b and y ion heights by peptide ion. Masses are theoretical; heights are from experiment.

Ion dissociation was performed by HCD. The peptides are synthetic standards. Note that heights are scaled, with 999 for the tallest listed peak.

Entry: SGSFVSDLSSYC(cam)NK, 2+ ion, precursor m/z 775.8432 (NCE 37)
```text
[421.19,999] (y3)
[232.09,829] (b3)
[1073.46,679] (y9)
[758.31,559] (y6)
[261.16,509] (y2)
[584.25,460] (y4)
[671.28,410] (y5)
[871.40,330] (y7)
[145.06,310] (b2)
[379.16,270] (b4)
[986.42,190] (y8)
[1172.53,190] (y10)
[147.11,100] (y1)
[478.23,90] (b5)
[565.26,20] (b6)
[1319.59,20] (y11)
[680.29,10] (b7)
```

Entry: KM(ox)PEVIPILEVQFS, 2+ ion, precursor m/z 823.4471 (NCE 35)
```text
[714.39,999] (b6)
[924.52,859] (b8)
[406.22,509] (b7²⁺)
[253.12,370] (y2)
[276.14,370] (b2)
[519.31,350] (b9²⁺)
[633.36,330] (b11²⁺)
[1166.65,290] (b10)
[462.76,280] (b8²⁺)
[583.83,240] (b10²⁺)
[106.05,230] (y1)
[1037.61,170] (b9)
[601.30,160] (b5)
[1265.72,130] (b11)
[381.18,120] (y3)
[932.51,80] (y8)
[770.93,70] (b13²⁺)
[1393.78,70] (b12)
```

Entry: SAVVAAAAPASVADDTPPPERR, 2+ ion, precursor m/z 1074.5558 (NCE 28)
```text
[967.50,999] (y8)
[852.47,929] (y7)
[570.32,330] (b7)
[641.36,320] (b8)
[751.42,240] (y6)
[754.38,240] (y14²⁺)
[499.29,170] (b6)
[1507.75,170] (y14)
[175.12,150] (y1)
[258.14,130] (b3)
[789.90,120] (y15²⁺)
[331.22,80] (y2)
[1181.62,80] (b14)
[860.93,70] (y17²⁺)
[995.52,60] (y20²⁺)
[1296.64,60] (b15)
[825.42,50] (y16²⁺)
[357.21,40] (b4)
[428.25,40] (b5)
[1397.69,40] (b16)
```